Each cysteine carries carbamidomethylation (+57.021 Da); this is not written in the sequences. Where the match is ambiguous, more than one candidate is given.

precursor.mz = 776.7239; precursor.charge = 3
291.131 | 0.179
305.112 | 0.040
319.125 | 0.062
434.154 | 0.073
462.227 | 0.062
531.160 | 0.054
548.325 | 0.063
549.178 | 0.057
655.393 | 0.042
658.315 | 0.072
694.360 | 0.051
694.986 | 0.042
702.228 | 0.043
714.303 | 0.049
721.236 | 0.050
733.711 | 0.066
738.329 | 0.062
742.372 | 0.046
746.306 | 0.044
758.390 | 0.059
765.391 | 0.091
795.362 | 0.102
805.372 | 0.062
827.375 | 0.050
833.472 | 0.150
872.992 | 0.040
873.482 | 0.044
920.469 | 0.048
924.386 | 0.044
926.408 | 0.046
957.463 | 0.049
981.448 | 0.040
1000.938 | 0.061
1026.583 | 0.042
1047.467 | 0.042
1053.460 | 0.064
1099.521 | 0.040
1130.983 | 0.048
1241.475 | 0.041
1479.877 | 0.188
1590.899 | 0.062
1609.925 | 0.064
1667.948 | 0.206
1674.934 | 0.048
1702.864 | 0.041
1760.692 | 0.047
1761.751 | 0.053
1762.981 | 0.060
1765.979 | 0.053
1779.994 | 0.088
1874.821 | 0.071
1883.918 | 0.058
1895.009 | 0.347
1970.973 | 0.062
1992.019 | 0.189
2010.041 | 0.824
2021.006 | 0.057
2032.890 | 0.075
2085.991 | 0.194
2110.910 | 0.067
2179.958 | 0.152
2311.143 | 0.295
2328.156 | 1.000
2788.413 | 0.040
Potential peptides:
* [Delta:H(2)C(2)]-EYDDNGEGITIFRPLHLANK, probability 0.40
Precursor neutral mass: 2327.150 Da
Fragment ions:
291.131 | 0.179 a2
305.112 | 0.040 ?
319.125 | 0.062 b2
434.154 | 0.073 b3
462.227 | 0.062 ?
531.160 | 0.054 ?
548.325 | 0.063 y9(2+)
549.178 | 0.057 b4
655.393 | 0.042 y11(2+)
658.315 | 0.072 ?
694.360 | 0.051 ?
694.986 | 0.042 ?
702.228 | 0.043 b6-H2O
714.303 | 0.049 ?
721.236 | 0.050 ?
733.711 | 0.066 ?
738.329 | 0.062 ?
742.372 | 0.046 ?
746.306 | 0.044 ?
758.390 | 0.059 ?
765.391 | 0.091 ?
795.362 | 0.102 ?
805.372 | 0.062 ?
827.375 | 0.050 ?
833.472 | 0.150 y15(2+)
872.992 | 0.040 ?
873.482 | 0.044 ?
920.469 | 0.048 ?
924.386 | 0.044 ?
926.408 | 0.046 ?
957.463 | 0.049 ?
981.448 | 0.040 ?
1000.938 | 0.061 ?
1026.583 | 0.042 ?
1047.467 | 0.042 ?
1053.460 | 0.064 ?
1099.521 | 0.040 ?
1130.983 | 0.048 ?
1241.475 | 0.041 ?
1479.877 | 0.188 y13
1590.899 | 0.062 y14-H2O
1609.925 | 0.064 ?
1667.948 | 0.206 ?
1674.934 | 0.048 ?
1702.864 | 0.041 ?
1760.692 | 0.047 ?
1761.751 | 0.053 ?
1762.981 | 0.060 y16-NH3
1765.979 | 0.053 ?
1779.994 | 0.088 y16
1874.821 | 0.071 ?
1883.918 | 0.058 b16
1895.009 | 0.347 y17
1970.973 | 0.062 ?
1992.019 | 0.189 y18-H2O
2010.041 | 0.824 y18
2021.006 | 0.057 ?
2032.890 | 0.075 ?
2085.991 | 0.194 ?
2110.910 | 0.067 ?
2179.958 | 0.152 ?
2311.143 | 0.295 ?
2328.156 | 1.000 parent
2788.413 | 0.040 ?

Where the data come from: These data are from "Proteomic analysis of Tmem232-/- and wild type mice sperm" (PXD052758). The sample analysed here came from Mus musculus. Experimental condition: material: sperm from caudal epididymis; time: 8 weeks old; multiplexed genotypes: Tmem232 knockout and wild type. The peptides come from proteins digested with trypsin. The instrument was timsTOF Pro. Where isotope peaks gave a fragment's charge, it was converted to its singly charged m/z.